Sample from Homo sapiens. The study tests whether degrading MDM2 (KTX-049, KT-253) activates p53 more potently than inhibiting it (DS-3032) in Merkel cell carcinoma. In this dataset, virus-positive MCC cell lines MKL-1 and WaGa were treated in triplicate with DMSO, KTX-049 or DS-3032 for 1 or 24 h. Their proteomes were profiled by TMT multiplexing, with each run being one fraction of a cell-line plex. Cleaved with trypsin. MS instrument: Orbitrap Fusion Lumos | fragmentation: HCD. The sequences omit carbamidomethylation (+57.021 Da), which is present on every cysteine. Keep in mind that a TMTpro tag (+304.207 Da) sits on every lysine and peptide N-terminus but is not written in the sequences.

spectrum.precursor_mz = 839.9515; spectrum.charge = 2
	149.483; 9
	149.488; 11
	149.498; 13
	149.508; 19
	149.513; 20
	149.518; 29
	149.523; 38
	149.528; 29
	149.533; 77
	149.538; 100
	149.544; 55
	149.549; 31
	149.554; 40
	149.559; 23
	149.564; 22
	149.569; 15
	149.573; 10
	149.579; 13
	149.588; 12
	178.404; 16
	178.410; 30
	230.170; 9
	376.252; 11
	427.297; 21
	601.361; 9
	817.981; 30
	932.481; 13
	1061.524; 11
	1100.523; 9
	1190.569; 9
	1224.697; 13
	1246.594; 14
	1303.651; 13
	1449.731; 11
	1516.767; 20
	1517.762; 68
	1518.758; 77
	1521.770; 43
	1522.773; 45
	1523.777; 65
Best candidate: ALEEAMEQK + a sodium ion in place of a proton (+21.982 Da) (site open) [low, 40%]
Observed mass: 1677.888 Da
Ions assigned: 932.48 = y5, 1061.52 = y6, 1190.57 = y7, 1303.65 = y8, 376.25 = b1, 1100.52 = b7